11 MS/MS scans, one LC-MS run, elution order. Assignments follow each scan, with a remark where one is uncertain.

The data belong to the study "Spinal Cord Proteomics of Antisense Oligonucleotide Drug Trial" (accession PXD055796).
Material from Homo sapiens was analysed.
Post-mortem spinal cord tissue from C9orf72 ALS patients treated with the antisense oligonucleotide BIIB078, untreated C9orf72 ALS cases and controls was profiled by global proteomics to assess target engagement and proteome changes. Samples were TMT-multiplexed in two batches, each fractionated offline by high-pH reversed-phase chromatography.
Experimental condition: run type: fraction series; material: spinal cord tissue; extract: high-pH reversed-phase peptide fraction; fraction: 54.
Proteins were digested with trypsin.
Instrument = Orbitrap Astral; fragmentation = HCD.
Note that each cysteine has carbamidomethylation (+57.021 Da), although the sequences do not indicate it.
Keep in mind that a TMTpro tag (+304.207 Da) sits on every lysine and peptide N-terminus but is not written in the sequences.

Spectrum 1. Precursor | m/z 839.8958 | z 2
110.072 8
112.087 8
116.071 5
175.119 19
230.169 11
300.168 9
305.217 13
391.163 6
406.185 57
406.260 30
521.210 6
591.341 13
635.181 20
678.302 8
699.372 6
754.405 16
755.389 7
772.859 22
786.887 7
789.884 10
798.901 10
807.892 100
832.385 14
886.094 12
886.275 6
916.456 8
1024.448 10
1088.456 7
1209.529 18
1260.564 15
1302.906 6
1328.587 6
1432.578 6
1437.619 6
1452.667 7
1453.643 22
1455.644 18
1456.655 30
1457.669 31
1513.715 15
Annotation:
y1 +R 175.119
y3 +CA 406.185
y4 +D 521.210
y6^2 +M(+15.99)L 391.163
y9 +YSG 1088.456
b1 +T 406.260
b3 +GQ 591.341
b4 +Y 754.405
y9-CH4SO 1024.448
y11-CH4SO 1209.529
precursor-CH4SO^2 807.892
immonium R-NH3 112.087
Proposed sequence: TGQYSGM(+15.99)LDCAR (very high)

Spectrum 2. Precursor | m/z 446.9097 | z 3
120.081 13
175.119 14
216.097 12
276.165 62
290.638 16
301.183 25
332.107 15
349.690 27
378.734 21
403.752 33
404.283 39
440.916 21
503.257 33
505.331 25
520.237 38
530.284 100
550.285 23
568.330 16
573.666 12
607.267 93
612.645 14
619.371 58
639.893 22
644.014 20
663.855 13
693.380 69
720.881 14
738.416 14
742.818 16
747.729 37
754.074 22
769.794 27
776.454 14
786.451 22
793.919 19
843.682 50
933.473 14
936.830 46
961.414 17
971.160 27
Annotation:
y1 +R 175.119
y2 +T 276.165
y4 +ED 520.237
y5 +S 607.267
b1 +V 404.283
b2 +T 505.331
b3 +N 619.371
int(SED) 332.107
Proposed sequence: VTNLSEDTR (very high)

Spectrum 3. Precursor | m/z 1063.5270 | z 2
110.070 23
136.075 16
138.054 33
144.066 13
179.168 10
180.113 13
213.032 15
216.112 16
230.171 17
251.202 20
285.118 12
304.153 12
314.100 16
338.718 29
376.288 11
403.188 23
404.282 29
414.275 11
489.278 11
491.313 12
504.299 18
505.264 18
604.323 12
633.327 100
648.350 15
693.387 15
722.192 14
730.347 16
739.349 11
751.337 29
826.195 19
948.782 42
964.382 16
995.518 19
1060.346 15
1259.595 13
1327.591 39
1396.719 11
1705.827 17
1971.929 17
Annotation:
y5 489.278
y7 +GS 633.327
b1 +V 404.282
b2 +S 491.313
b4 +AM 693.387
y8-H2O 730.347
a1 376.288
Proposed sequence: VSAMDNTQQVDGSASVGR (high)

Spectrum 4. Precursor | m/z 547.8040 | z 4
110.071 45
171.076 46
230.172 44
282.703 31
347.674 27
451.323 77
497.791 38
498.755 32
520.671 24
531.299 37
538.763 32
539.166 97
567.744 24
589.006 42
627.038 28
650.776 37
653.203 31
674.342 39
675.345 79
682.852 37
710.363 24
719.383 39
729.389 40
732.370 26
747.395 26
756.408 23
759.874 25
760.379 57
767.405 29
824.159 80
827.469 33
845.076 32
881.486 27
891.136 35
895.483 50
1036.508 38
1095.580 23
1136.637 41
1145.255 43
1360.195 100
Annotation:
y1 +K 451.323
y2^2 +L 282.703
b9^2 675.345
b10-NH3^2 710.363
b11-H2O^2 760.379
Proposed sequence: EVEVDRSETSTSLK (low)

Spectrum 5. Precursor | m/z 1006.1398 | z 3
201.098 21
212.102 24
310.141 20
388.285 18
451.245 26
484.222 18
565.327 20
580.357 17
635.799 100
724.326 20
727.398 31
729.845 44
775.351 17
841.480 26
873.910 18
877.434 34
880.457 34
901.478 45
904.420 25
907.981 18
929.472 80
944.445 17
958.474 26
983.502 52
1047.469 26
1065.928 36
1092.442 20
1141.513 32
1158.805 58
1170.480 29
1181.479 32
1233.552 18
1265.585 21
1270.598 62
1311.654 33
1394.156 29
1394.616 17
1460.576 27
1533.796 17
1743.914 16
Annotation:
y2 +EK 580.357
y3 +M(+15.99) 727.398
y5 +GC 944.445
y11^2 873.910
b6 929.472
b9 +PED 1270.598
b9^2 635.799
a6 901.478
int(PEDWPV) 724.326
Proposed sequence: TQSGNHPEDWPVYQEGCM(+15.99)EK (high)

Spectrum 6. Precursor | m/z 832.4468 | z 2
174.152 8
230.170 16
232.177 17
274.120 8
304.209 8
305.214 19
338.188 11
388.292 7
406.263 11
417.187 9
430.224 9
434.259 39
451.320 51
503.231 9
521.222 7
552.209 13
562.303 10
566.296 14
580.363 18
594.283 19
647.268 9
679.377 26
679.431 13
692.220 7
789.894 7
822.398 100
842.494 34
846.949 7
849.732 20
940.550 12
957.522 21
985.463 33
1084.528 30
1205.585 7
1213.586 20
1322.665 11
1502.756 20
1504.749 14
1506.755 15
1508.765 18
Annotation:
y1 +K 451.320
y2 +E 580.363
y3 +V 679.431
y4 +Y 842.494
y5 +D 957.522
b1 +E 434.259
b2 +C 594.283
b4 +ID 822.398
b5 +Y 985.463
b6 +V 1084.528
a1 406.263
a2 566.296
a3 679.377
int(CI) 274.120
int(CIDY) 552.209
whole tag 305.214
Proposed sequence: ECIDYVEK (very high)

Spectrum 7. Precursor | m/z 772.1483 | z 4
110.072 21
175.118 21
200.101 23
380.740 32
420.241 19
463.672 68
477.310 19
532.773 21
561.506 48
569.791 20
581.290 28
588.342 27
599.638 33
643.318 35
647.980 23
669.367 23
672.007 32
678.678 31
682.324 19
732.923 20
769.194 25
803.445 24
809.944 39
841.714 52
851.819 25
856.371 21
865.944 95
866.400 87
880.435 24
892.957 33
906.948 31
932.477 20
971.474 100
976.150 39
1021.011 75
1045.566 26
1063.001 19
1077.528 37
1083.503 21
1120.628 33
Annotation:
y1 +R 175.118
y5 588.342
y7 +QS 803.445
y8 +E 932.477
y9 +L 1045.566
b1 +D 420.241
b13^3 581.290
b14^2 +A 906.948
b15^2 +E 971.474
b15^3 647.980
b16^2 +V 1021.011
immonium H 110.072
Proposed sequence: DVGCSGLHRPQTEAEVLEQSAQTLR (high)

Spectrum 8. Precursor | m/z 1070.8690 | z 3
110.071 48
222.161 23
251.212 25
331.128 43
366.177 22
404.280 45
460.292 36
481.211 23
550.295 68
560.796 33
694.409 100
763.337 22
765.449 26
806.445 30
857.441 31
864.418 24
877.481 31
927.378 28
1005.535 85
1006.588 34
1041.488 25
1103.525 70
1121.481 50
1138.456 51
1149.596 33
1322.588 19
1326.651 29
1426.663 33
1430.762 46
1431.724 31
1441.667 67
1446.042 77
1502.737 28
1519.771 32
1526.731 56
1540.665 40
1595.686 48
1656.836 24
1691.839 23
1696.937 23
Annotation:
y4 694.409
y5 +A 765.449
y10 1326.651
y11 +D 1441.667
y13 +HL 1691.839
y19^2 1103.525
b1 +V 404.280
b4 +ELC 806.445
b5 +A 877.481
b6 +Q 1005.535
b8 +GS 1149.596
b12 1519.771
b13 +H 1656.836
b11-NH3 1431.724
b12-NH3 1502.737
int(GSAD) 331.128
int(HLD) 366.177
immonium H 110.071
Proposed sequence: VELCAQGSADLAHLDDGPYEAGGEK (high)

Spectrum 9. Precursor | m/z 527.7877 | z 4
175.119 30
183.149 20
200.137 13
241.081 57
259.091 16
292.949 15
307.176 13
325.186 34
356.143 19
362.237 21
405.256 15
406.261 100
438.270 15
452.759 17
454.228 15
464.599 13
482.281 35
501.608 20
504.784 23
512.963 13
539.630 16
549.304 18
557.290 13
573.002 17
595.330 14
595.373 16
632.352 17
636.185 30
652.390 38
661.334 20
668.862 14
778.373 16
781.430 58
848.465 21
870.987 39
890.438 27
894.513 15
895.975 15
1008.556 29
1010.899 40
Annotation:
y1 +R 175.119
y4 +VAH 482.281
y5 +L 595.373
y6 +G 652.390
y7 +E 781.430
y8 +L 894.513
y9 +N 1008.556
y9^2 504.784
b1 +T 406.261
b3 +PE 632.352
b5 +EE 890.438
int(PLN) 325.186
int(PEE) 356.143
int(PLNL) 438.270
int(EPLN) 454.228
Proposed sequence: TPEEEPLNLEGLVAHR (very high)

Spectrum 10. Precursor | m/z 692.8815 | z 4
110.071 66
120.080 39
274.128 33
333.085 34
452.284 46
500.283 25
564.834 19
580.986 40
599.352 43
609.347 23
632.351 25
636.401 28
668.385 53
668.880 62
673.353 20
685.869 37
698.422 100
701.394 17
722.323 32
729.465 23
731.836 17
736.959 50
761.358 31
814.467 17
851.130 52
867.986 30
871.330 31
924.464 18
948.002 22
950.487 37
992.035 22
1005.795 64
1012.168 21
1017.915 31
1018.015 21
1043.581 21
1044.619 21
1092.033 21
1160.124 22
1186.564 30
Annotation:
y6 1044.619
y12^3 580.986
b1 +F 452.284
b2 +F 599.352
b3 +V 698.422
int(CGD) 333.085
immonium H 110.071
immonium F 120.080
Proposed sequence: FFVLCGDLIHAM(+15.99)PGKPWR (high)

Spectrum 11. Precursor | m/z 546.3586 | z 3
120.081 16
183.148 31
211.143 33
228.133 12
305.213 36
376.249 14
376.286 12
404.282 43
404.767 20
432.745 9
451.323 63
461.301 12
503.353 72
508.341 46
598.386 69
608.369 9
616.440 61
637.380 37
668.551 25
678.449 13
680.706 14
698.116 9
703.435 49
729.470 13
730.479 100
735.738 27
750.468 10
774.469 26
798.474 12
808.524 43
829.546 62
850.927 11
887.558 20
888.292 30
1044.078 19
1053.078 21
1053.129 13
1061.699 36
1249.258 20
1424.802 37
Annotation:
y1 +K 451.323
y2 +F 598.386
y4 +PI 808.524
y4^2 404.767
b1 +V 404.282
b2 +V 503.353
b3 +I 616.440
b4 +N 730.479
b5 +V 829.546
a1 376.286
int(PI-CO) 183.148
int(PI) 211.143
int(IN) 228.133
immonium F 120.081
whole tag 305.213
Proposed sequence: VVINVPIFK (very high)
Likely also present: AVLDALLEGK/3 at m/z 546.34, with y2 508.341, b4 703.435, y4 750.468, b5 774.469, b6 887.558